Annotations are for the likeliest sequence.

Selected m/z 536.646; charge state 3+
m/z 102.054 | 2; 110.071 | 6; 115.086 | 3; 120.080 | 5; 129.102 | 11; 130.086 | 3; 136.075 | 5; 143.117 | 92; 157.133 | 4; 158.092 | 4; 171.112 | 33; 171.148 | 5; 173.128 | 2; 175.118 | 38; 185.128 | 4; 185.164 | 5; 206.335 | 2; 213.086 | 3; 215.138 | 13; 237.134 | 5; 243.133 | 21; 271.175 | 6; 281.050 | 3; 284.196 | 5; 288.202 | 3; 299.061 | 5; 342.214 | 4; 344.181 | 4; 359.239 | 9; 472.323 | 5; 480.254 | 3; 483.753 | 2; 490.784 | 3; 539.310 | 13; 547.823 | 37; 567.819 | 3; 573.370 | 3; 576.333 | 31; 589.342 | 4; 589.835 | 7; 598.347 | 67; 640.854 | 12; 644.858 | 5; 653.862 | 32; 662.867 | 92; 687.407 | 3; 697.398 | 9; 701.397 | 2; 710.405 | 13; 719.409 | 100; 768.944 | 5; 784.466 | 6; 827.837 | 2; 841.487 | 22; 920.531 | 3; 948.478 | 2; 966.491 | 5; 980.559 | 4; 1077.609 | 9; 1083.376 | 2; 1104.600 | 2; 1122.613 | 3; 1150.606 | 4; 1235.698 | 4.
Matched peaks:
175.118 y1+
288.202 y2+
359.239 y3+
472.323 y4+
573.370 y5+
687.407 y6+
784.466 y7+
841.487 y8+
547.823 y10++
598.347 y11++
662.867 y12++
719.409 y13++
768.944 y14++
171.112 b2+
284.196 b3+
158.092 y1-NH3+
271.175 y2-NH3+
342.214 y3-NH3+
980.559 y9-NH3+
490.784 y9-NH3++
1077.609 y10-NH3+
539.310 y10-NH3++
589.342 y11-H2O++
589.835 y11-NH3++
653.862 y12-H2O++
710.405 y13-H2O++
143.117 a2+
157.133 IA-CO internal
185.128 IA internal
215.138 TI internal
243.133 IE internal
344.181 IET internal
102.054 imm(E)
Candidates:
#1 AVIETPRGPNTIAIR (confident, 99%)
Modified residues: none | Calculated monoisotopic mass: 1606.9155 Da | Explained intensity: 81% | Bond coverage: 13 of 14 | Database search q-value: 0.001 | Observed mass: 1606.916 Da

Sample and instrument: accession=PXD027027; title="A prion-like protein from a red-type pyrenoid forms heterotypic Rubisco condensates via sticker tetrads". The sample was prepared from Phaeodactylum tricornutum CCAP 1055/1. Mid-log cultures (optionally DSP-crosslinked) lysed with glass beads; soluble fraction immunoprecipitated with anti-Rubisco on Protein A resin; SDS elution, concentrated in blocking SDS gel, in-gel digestion; LC-MS/MS on Q Exactive. Sample conditions: strain: CCAP 1055/1; material: cells, soluble lysate fraction; extract: anti-Rubisco co-immunoprecipitation; treatment: DSP crosslinking. Peptides were generated by digestion with trypsin. Spectra were acquired by HCD fragmentation; the instrument was Q Exactive.